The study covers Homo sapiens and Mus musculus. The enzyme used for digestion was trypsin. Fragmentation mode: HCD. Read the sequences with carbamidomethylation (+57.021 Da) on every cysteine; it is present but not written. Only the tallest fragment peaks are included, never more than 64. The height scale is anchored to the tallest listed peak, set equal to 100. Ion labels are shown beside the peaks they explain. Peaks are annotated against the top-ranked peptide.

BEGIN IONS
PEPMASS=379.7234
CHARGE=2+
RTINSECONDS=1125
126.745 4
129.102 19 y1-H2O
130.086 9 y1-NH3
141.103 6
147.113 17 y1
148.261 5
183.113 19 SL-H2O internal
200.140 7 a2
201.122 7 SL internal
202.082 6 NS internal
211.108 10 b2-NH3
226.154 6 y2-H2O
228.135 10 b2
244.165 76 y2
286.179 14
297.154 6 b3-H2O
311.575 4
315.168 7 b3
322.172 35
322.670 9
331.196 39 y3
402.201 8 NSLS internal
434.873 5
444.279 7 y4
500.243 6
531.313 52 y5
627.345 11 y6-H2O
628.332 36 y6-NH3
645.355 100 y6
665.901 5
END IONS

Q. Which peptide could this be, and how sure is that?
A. INSLSPK (99%)

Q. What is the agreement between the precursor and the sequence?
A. The theoretical value, m/z 379.7240, yields a relative error of -1.5 ppm.

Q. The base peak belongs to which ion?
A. Ion: y6. m/z: 645.355. Corresponds to the last 6 residues (NSLSPK), charge 1+.